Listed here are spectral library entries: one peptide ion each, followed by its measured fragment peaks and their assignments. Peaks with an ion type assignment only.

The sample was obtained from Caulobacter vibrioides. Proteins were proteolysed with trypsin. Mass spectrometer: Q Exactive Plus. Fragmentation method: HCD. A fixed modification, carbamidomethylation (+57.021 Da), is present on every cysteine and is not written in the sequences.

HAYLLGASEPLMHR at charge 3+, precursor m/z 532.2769
110.072 = 100 Imm-H | 129.066 = 4 internal-GA | 136.076 = 52 Imm-Y | 159.077 = 4 internal-AS | 175.119 = 42 y1 | 181.109 = 6 a2 | 183.149 = 16 internal-PL-CO | 189.087 = 9 internal-SE-CO | 198.087 = 17 internal-GAS-H2O | 199.071 = 5 internal-SE-H2O
209.103 = 31 b2 | 211.143 = 5 internal-PL | 216.099 = 4 internal-GAS | 217.082 = 5 internal-SE | 235.108 = 4 internal-AY | 269.106 = 4 internal-MH | 295.151 = 11 y2-NH3 | 312.178 = 13 y2 | 327.181 = 38 y5++ | 348.193 = 4 internal-AYL
354.158 = 10 b3-H2O | 372.165 = 23 b3 | 382.698 = 4 y6-H2O++ | 383.189 = 3 y6-NH3++ | 426.191 = 4 y3-NH3 | 443.219 = 29 y3 | 457.255 = 5 a4 | 485.251 = 40 b4 | 556.303 = 29 y4 | 570.341 = 4 a5
598.332 = 18 b5 | 627.357 = 4 a6 | 636.331 = 6 y5-NH3 | 653.355 = 100 y5 | 655.356 = 41 b6 | 698.399 = 6 a7 | 726.392 = 15 b7 | 782.400 = 4 y6 | 795.417 = 12 b8-H2O | 813.432 = 4 b8
869.430 = 12 y7 | 942.473 = 5 b9 | 997.490 = 6 y9
ID confidence: 99%

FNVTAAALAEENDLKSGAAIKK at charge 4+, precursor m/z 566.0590
157.133 = 35 internal-AL-CO | 173.092 = 27 internal-TA | 183.113 = 5 internal-VT-H2O | 185.128 = 25 internal-AL | 186.124 = 6 internal-NV-CO | 201.087 = 22 internal-AE | 201.123 = 6 internal-VT | 214.119 = 10 internal-NV | 234.124 = 4 a2 | 242.186 = 9 internal-LK
244.130 = 9 internal-TAA | 245.093 = 9 b2-NH3 | 256.165 = 5 internal-AAL | 257.197 = 8 y2-H2O | 262.119 = 42 b2 | 275.208 = 37 y2 | 287.136 = 8 internal-SGAA | 297.155 = 9 internal-NVT-H2O | 315.166 = 11 internal-NVT | 341.109 = 6 internal-END-H2O
343.160 = 5 internal-NDL | 359.119 = 7 internal-END | 361.186 = 8 b3 | 388.291 = 5 y3 | 444.223 = 7 b4-H2O | 458.301 = 7 y9++ | 459.330 = 7 y4 | 462.239 = 5 b4 | 515.262 = 8 b5-H2O | 515.816 = 5 y10++
533.272 = 8 b5 | 572.836 = 16 y11++ | 586.297 = 11 b6-H2O | 587.284 = 14 b6-NH3 | 587.388 = 9 y6 | 604.309 = 20 b6 | 628.355 = 12 y12-H2O++ | 628.853 = 12 y12-H2O++ M+1 | 637.359 = 35 y12++ | 657.332 = 13 b7-H2O
658.321 = 25 b7-NH3 | 674.420 = 31 y7 | 692.874 = 19 y13-H2O++ | 701.880 = 55 y13++ | 728.397 = 7 y14-H2O++ | 728.886 = 8 y14-NH3++ | 737.398 = 100 y14++ | 788.426 = 5 b8 | 793.940 = 20 y15++ | 802.514 = 21 y8
829.460 = 11 y16++ | 864.979 = 5 y17++ | 915.600 = 11 y9 | 1030.623 = 7 y10 | 1144.665 = 6 y11 | 1145.671 = 7 y11 M+1 | 1273.708 = 4 y12
ID confidence: 99%

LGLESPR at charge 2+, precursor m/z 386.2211
70.066 = 6 Imm-P | 86.097 = 100 Imm-L/I | 143.118 = 6 a2 | 171.113 = 10 b2 | 175.119 = 4 y1 | 215.139 = 2 internal-LE-CO | 243.133 = 2 internal-LE | 255.146 = 4 y2-NH3 | 272.171 = 2 y2 | 359.202 = 10 y3
488.247 = 13 y4 | 601.328 = 8 y5 | 658.354 = 23 y6
ID confidence: 99%